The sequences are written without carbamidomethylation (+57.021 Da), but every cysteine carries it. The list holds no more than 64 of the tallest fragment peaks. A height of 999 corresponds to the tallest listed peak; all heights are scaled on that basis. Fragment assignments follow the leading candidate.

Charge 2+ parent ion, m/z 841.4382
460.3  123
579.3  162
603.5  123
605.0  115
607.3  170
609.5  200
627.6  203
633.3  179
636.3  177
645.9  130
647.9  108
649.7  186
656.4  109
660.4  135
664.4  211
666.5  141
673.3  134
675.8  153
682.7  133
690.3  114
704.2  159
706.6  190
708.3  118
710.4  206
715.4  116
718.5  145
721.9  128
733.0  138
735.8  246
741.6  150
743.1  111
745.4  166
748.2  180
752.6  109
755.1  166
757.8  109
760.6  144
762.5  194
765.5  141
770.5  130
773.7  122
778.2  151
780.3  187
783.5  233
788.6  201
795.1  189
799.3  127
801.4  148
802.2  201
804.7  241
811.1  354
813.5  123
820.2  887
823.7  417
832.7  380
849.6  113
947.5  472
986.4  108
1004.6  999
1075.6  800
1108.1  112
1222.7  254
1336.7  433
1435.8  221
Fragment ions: 664.4 y5, 947.5 y8 +PGE, 1004.6 y9 +G, 1075.6 y10 +A, 1222.7 y11 +F, 1336.7 y12 +N, 1435.8 y13 +V, 460.3 b4, 607.3 b5 +F, 660.4 b6-H2O, 579.3 a5, 718.5 y13++ or b7-NH3, 832.7 p-H2O++
Top hit: FVVNFAGPGETFIQR [0.99]
Modified residues: none
Precursor mass error: -0.3 ppm
Intensity explained: 33%
Cleavages seen: 7 of 14
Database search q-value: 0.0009
Neutral mass: 1680.862 Da
Order not shown by the fragments: F1-V2, P8-E10, T11-R15

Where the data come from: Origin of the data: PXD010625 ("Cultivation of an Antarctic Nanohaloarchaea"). Sample conditions: run type: fraction series; organism: Candidatus Nanohaloarchaeum antarcticus with Halorubrum lacusprofundi (enrichment co-culture); material: cells (whole cell protein extract); extract: SDS-PAGE gel slice, in-gel trypsin digest; fraction: gel slice 95-175 kDa. Proteins were subjected to digestion with trypsin. Run on Orbitrap Fusion Lumos. Expect fragment mass errors of up to 0.5 m/z.